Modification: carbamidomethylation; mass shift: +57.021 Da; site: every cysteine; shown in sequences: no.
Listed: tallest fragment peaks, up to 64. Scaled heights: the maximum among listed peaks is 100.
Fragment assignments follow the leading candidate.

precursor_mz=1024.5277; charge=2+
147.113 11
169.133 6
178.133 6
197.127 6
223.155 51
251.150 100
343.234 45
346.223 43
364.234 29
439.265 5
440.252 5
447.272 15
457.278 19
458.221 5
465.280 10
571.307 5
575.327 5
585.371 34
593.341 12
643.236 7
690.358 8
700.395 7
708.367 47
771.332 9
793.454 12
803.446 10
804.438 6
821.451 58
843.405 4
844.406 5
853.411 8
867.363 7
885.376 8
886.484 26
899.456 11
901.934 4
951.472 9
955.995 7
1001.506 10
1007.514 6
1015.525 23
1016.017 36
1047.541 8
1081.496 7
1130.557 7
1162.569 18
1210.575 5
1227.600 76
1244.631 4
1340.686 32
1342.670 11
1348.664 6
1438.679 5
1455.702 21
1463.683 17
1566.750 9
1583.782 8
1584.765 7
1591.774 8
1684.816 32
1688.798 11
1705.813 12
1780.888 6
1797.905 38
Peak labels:
y1	147.11
y3	343.23
y4	457.28
y5	585.37
y6	700.40
y7	886.48
y8	1001.51
y9	1130.56
y10	1227.60
y11	1340.69
y12	1455.70
y13	1583.78
y14	1684.82
y15	1797.91
y15^2+	899.46
y16^2+	956.00
b2	251.15
b3	364.23
b4	465.28
b5	593.34
b6	708.37
b7	821.45
b9	1047.54
b10	1162.57
b11	1348.66
b12	1463.68
b13	1591.77
b14	1705.81
b14^2+	853.41
b15^2+	901.93
b16^2+	951.47
y4-H2O	439.27
y4-NH3	440.25
y10-NH3	1210.58
y12-NH3	1438.68
y13-NH3	1566.75
y15-NH3	1780.89
b3-H2O	346.22
b4-H2O	447.27
b5-H2O	575.33
b6-H2O	690.36
b7-H2O	803.45
b14-NH3	1688.80
b14-H2O^2+	844.41
a2	223.16
a7	793.45
precursor-H2O^2+	1015.53
precursor-NH3^2+	1016.02
int. PV-CO	169.13
int. PV	197.13
int. LTQD	458.22
int. PEDWD	643.24
int. PEDWDK	771.33
Rank 1: HLLTQDLPEDWDKNPVK
Posterior probability: 99%
Modifications: none; Share of listed intensity explained: 93%; Bond coverage: 16 of 16; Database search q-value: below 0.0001; Protein: Protein disulfide-isomerase (100121753, A0A7M7G6G1); Species: Nasonia vitripennis; Neutral mass: 2047.041 Da

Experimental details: The sample comes from Nasonia vitripennis. Tissues crushed in liquid nitrogen, lysed in PBS with 0.1% SDS and protease inhibitors; 15 µg short-run SDS-PAGE, single band in-gel reduced, alkylated, trypsin-digested; label-free nanoLC-MS/MS on Q Exactive HF. Protein digestion was performed with trypsin. Instrument | Q Exactive HF.